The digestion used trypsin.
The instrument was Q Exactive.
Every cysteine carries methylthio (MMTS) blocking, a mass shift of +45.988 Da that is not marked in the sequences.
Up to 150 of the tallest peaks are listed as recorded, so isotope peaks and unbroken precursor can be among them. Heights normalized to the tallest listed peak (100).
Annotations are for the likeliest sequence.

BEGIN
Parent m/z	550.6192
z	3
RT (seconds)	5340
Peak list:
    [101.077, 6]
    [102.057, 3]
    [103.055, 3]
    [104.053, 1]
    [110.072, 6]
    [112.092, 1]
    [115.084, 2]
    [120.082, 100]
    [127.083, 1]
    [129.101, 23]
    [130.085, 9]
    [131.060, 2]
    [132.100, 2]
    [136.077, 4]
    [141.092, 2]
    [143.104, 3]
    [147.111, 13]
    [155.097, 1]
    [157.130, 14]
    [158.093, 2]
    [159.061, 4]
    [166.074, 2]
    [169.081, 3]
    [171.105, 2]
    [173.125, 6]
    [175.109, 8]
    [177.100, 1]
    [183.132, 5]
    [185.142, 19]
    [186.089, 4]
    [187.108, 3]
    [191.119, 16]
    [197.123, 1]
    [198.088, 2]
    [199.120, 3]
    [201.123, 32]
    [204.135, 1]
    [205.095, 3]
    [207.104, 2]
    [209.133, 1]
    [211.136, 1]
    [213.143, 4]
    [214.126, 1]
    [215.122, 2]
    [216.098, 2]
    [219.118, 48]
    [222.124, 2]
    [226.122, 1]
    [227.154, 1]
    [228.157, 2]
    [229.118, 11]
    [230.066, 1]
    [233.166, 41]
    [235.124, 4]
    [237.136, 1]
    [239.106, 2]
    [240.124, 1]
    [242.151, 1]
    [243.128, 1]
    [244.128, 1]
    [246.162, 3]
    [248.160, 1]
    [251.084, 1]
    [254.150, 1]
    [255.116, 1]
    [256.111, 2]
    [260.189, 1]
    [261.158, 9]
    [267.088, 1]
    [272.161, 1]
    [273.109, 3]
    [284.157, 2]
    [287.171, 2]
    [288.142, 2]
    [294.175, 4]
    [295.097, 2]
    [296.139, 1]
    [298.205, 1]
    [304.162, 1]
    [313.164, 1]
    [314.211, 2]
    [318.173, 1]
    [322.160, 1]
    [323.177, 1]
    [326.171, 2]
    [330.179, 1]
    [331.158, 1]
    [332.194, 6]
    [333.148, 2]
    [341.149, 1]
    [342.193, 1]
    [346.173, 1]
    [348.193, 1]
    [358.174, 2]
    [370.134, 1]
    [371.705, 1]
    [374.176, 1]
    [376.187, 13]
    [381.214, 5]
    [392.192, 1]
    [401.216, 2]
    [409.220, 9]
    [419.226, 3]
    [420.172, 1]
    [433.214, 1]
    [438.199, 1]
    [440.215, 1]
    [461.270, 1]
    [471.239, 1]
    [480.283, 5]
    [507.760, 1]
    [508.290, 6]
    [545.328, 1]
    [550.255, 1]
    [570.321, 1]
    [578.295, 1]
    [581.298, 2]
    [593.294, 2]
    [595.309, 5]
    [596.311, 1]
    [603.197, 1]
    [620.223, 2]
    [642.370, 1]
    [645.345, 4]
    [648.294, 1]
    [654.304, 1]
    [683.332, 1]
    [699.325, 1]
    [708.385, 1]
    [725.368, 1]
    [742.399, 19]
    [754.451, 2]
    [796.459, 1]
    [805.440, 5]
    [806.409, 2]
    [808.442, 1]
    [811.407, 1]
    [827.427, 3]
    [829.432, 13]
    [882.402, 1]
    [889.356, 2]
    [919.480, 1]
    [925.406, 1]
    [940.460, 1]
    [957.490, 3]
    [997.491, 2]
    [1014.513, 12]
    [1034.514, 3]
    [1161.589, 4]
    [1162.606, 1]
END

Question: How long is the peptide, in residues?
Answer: It has 14 residues.

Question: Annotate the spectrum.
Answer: 409.220 (y3), 508.290 (y4), 645.345 (y5), 323.177 (y5++), 742.399 (y6), 371.705 (y6++), 829.432 (y7), 957.490 (y8), 1014.513 (y9), 507.760 (y9++), 1161.589 (y10), 581.298 (y10++), 261.158 (b2), 376.187 (b3), 158.093 (y1-NH3), 392.192 (y3-NH3), 725.368 (y6-NH3), 940.460 (y8-NH3), 997.491 (y9-NH3), 358.174 (b3-H2O), 233.166 (a2), 348.193 (a3), 186.089 (int GQ), 198.088 (int QS-H2O), 201.123 (int ID-CO), 205.095 (int FG), 216.098 (int QS), 229.118 (int ID), 237.136 (int HV), 471.239 (int HVYA), 110.072 (imm. H), 120.082 (imm. F), 136.077 (imm. Y)

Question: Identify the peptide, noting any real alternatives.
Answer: FIDLFGQSPHVYAR
Match probability: 0.99